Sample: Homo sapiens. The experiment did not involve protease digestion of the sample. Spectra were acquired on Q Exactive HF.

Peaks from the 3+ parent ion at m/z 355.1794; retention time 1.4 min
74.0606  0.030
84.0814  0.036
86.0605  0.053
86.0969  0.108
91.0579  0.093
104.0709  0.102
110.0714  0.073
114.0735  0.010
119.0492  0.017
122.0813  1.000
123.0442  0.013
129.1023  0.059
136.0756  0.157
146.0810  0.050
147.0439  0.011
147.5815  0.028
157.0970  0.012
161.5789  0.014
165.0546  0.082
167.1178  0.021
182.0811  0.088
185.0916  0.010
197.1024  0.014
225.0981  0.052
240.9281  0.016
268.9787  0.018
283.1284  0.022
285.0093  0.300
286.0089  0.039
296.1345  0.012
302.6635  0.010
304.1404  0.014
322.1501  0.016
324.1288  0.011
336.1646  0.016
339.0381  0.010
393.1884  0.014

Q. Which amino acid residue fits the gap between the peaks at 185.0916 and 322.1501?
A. That is a gap of 137.0585, so it matches histidine (H) (residue mass 137.0589).

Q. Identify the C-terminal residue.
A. Tyrosine (Y)

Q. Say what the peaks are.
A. 182.0811 y1 +Y; 283.1284 y2 +T; 185.0916 b2 +PS; 322.1501 b3 +H; 161.5789 b3²⁺; 393.1884 b4 +A; 304.1404 b3-H2O; 157.0970 a2; 296.1345 int. SHA; 74.0606 T immonium; 84.0814 K-NH3 immonium; 86.0969 L/I immonium; 110.0714 H immonium; 136.0756 Y immonium

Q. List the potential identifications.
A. PSHAM(+15.99)KITY (confidence 99%)

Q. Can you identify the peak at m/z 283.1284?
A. That peak, m/z 283.1284, is y2: the last 2 residues (TY), charge 1+.

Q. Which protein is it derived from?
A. U2 small nuclear ribonucleoprotein B'' (SNRPB2, P08579), residues 214 to 222.

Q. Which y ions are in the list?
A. y1 and y2.

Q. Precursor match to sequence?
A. The calculated m/z equals 355.1795; accordingly, the error equals -0.4 ppm.